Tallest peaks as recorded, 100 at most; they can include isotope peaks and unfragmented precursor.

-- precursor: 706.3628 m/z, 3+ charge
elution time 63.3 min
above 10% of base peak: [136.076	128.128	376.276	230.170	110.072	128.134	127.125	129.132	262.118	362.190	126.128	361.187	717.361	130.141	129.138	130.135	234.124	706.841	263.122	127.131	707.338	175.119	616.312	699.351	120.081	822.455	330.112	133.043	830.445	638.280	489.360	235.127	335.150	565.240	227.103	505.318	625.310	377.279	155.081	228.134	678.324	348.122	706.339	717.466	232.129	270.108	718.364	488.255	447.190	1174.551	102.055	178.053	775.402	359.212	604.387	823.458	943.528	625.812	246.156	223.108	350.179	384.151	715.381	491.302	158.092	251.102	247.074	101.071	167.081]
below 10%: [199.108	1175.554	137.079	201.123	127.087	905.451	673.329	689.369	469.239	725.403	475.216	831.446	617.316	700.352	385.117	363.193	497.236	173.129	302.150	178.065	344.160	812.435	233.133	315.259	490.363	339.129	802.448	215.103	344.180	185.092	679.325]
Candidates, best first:
1. [TMT6plex]-EEQTILPGDNLITEC[Carbamidomethyl]R: 0.99
Molecular formula: C86[13C]4H150N23[15N]O32S
Theoretical neutral mass: 2116.0673 Da
Mass error: -0.4 ppm
Bonds covered: 11 of 15
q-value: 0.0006
Protein: DBH-like monooxygenase protein 1 (MOXD1, Q6UVY6)
Residues: 429-444
Neutral mass: 2116.067 Da
Matched peaks: imm(Q) at 101.071, imm(E) at 102.055, reporter ion at 126.128, reporter ion at 127.125, reporter ion at 127.131, reporter ion at 128.128, reporter ion at 128.134, reporter ion at 129.132, reporter ion at 129.138, reporter ion at 130.135, reporter ion at 130.141, imm(C(cam)) at 133.043, y1-NH3 at 158.092, y1 at 175.119, intact tag at 230.170, y2 at 335.150, b1 at 359.212, b2 at 488.255, y4 at 565.240, b3 at 616.312, b3 M+1 at 617.316, y5 at 678.324, y5 M+1 at 679.325, a4 at 689.369, b4-H2O at 699.351, b4-H2O M+1 at 700.352, b4 at 717.361, b4 M+1 at 718.364, a5 at 802.448, b5-H2O at 812.435, b5 at 830.445, b5 M+1 at 831.446, y7 at 905.451, b6 at 943.528, y10 at 1174.551, y10 M+1 at 1175.554

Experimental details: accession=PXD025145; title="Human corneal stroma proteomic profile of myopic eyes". This sample is of Homo sapiens origin. The sample: run type: fraction series; material: corneal stroma tissue (surgical lenticule); clinical group: myopia; tmt channels: low myopia (3 pools) and high myopia (3 pools); fraction: fraction 2. The digestion used trypsin. Precursors were fragmented using HCD; instrument: Q Exactive.